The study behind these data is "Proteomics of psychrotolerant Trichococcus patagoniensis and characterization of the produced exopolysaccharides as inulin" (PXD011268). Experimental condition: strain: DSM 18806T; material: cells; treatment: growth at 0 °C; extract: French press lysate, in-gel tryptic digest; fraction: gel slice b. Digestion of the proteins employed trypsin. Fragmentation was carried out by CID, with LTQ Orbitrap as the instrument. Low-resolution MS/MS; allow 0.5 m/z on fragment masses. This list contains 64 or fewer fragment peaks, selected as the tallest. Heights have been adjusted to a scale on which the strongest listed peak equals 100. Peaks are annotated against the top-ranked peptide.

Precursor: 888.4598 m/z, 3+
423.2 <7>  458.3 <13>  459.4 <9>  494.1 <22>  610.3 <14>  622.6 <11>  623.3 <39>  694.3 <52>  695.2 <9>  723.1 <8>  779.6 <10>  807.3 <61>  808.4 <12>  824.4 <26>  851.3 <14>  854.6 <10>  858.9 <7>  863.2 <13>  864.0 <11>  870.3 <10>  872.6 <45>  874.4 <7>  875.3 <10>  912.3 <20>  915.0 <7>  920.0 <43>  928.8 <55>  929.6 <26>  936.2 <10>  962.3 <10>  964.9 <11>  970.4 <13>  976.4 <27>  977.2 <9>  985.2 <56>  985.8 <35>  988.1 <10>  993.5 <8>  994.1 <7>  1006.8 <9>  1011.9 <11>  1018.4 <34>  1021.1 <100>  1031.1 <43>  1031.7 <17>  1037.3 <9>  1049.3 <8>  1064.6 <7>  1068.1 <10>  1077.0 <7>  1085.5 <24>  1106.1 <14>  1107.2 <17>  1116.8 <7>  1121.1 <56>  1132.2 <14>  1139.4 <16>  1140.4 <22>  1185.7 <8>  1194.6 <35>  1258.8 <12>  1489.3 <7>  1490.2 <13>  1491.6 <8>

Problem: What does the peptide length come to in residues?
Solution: Length: 26 residues.

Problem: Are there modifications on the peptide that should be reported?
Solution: Yes, the peptide is modified: oxidation on M24.

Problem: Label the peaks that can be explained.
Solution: 423.2 is y3 +M(+15.99)EK; 494.1 is y4 +A; 623.3 is y5 +E; 694.3 is y6 +A; 807.3 is y7 +I; 1049.3 is y9 +EL; 854.6 is y16(2+); 1018.4 is y20(2+); 1068.1 is y21(2+) +V; 1132.2 is y22(2+) +Q; 723.1 is b15(2+); 779.6 is b16(2+) +I; 872.6 is b18(2+) +GE; 928.8 is b19(2+) +L; 985.2 is b20(2+) +I; 1021.1 is b21(2+) +A; 1085.5 is b22(2+) +E; 1121.1 is b23(2+) +A; 1194.6 is b24(2+) +M(+15.99); 851.3 is b9-H2O; 920.0 is b19-H2O(2+); 1185.7 is b24-H2O(2+); 610.3 is b6-H2O or y11(2+); 695.2 is y6 iso1; 808.4 is y7 iso1

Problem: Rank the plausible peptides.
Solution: ESIAQVAAVSSGSKEIGELIAEAM(+15.99)EK
Chance of being right: 99%
Competing matches: nothing close

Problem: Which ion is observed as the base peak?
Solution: The identity of the m/z 1021.1 peak is b21(2+): the first 21 residues (ESIAQVAAVSSGSKEIGELIA), charge 2+.

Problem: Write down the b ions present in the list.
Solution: b15, b16, b18, b19, b20, b21, b22, b23 and b24.

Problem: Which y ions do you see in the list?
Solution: y3, y4, y5, y6, y7, y9, y16, y20, y21 and y22.

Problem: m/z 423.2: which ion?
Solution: The signal at m/z 423.2 is annotated y3: the last 3 residues (MEK), charge 1+.